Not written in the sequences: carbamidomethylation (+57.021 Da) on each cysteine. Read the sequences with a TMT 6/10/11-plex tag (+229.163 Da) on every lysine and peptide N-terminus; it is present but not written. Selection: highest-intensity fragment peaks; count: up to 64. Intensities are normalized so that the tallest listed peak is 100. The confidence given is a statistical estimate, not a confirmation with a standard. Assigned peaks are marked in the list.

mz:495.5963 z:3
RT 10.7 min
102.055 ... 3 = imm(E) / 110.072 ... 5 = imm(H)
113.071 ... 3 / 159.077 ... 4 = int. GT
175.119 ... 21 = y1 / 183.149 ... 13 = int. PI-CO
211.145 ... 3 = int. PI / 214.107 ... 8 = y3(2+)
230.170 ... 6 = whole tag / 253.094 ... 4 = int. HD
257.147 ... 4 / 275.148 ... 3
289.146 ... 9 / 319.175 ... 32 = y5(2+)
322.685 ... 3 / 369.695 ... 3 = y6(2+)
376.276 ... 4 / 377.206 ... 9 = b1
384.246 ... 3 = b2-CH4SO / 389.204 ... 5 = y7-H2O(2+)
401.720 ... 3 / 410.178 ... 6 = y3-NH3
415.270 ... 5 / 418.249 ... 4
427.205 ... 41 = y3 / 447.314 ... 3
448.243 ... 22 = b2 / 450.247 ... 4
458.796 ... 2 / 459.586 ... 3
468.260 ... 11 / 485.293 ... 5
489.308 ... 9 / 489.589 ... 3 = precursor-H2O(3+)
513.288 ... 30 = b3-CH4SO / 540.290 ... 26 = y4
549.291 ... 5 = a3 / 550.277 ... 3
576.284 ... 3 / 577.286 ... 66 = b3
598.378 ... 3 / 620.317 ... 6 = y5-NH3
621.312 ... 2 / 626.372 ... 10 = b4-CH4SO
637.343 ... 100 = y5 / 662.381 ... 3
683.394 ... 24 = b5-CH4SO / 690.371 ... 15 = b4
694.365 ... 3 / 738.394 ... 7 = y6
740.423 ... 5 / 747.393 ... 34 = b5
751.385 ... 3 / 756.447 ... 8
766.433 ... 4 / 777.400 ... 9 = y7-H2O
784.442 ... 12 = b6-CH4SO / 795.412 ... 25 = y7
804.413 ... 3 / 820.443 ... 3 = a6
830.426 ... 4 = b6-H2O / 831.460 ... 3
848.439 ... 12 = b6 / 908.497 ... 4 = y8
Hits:
1. M(+15.99)AEIGTPIHDR - 0.99
Modified residues: oxidation on M1
Calculated mass: 1483.7656 Da
Intensity explained: 83%
Bond coverage: 9 of 10
Protein: Uncharacterized protein (CHLRE_12g546600v5, A8IYA1)
Taxon: Chlamydomonas reinhardtii
Neutral mass: 1483.767 Da

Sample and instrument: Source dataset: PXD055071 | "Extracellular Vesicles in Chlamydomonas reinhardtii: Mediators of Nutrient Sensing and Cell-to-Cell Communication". Source species: Chlamydomonas reinhardtii. Cells grown in TAP or nitrogen-free TAP under continuous light at 25 °C; extracellular vesicles isolated from culture medium and proteins analysed by LC-MS/MS on an Orbitrap Fusion. Digestion protease: trypsin. Instrument used: Orbitrap Fusion. Fragmentation used: HCD.